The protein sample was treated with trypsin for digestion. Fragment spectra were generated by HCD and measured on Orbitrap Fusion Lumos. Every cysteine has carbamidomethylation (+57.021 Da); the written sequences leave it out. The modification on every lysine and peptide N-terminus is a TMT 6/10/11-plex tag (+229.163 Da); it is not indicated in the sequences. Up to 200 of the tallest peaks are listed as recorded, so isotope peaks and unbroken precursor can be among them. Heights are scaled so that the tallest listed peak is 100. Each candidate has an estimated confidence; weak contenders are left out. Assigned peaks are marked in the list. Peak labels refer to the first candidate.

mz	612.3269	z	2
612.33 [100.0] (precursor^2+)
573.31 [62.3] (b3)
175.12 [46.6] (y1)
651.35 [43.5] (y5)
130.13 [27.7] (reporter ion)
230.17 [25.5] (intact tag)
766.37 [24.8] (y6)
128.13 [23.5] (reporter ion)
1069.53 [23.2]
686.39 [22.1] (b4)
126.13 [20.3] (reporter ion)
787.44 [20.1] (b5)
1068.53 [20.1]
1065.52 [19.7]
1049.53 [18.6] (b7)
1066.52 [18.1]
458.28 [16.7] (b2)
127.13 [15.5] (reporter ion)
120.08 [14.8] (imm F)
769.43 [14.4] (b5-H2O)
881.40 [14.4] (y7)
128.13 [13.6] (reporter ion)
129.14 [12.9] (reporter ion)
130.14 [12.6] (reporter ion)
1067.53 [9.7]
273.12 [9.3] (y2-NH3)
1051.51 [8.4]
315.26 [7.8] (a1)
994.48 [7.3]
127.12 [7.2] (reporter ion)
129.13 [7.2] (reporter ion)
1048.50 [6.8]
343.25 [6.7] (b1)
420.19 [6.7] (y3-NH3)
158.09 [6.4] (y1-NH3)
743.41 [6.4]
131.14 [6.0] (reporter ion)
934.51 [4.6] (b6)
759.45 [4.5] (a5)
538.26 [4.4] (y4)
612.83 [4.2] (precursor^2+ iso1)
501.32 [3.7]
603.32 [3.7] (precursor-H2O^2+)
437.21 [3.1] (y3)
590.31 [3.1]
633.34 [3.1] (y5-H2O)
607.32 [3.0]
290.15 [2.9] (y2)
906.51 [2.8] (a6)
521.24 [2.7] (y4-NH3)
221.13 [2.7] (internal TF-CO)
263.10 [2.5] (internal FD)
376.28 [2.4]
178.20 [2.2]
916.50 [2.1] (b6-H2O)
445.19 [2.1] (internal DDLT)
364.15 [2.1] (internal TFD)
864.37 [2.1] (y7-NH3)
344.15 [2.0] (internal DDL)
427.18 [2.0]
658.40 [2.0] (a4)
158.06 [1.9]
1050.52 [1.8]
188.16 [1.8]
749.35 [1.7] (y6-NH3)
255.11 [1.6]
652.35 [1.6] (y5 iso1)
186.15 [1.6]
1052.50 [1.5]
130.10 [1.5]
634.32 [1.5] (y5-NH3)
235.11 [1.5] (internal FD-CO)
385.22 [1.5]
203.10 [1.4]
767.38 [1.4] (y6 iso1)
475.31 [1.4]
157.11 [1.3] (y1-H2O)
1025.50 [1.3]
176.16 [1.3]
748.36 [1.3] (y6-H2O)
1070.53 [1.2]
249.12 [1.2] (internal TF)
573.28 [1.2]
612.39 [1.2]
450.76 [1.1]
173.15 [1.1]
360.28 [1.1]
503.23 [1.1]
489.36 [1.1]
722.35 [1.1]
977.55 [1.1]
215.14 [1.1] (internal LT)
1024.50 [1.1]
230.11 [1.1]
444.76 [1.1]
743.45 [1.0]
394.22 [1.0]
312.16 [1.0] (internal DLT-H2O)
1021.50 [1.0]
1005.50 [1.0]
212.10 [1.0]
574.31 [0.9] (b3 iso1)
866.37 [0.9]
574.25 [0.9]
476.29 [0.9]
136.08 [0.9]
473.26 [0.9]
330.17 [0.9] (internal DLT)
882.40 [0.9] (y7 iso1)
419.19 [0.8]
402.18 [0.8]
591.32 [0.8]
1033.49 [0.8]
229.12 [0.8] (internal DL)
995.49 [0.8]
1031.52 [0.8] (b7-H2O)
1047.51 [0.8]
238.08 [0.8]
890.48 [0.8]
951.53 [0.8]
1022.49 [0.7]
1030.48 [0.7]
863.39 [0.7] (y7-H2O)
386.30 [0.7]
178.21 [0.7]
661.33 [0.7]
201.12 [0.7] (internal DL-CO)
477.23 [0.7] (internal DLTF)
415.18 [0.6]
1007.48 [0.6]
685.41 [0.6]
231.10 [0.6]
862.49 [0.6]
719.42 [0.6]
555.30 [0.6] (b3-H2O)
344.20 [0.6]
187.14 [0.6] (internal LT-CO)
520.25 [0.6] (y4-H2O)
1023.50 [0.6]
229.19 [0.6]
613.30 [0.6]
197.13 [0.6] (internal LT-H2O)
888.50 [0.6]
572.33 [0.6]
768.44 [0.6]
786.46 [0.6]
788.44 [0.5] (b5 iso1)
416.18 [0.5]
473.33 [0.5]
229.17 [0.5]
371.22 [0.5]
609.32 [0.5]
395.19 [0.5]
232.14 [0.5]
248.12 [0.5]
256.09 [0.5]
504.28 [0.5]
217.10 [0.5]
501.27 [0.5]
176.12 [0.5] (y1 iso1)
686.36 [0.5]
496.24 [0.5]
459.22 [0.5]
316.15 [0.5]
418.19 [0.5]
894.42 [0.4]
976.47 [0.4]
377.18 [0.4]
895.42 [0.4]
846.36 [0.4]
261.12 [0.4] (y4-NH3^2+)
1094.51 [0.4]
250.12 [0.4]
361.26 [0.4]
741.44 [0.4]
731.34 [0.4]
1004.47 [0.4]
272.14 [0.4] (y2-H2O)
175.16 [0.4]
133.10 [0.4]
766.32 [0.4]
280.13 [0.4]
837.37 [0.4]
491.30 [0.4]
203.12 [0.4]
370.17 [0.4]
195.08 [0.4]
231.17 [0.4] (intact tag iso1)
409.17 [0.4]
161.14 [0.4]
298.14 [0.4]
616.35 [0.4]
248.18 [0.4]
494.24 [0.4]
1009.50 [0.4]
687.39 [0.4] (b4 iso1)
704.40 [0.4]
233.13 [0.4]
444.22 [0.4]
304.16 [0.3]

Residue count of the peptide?
Peptide length = 8 residues.

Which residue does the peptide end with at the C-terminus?
The residue is arginine (R).

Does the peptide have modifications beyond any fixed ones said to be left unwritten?
No modifications to list.

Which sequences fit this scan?
IDDLTFDR
Probability: 0.99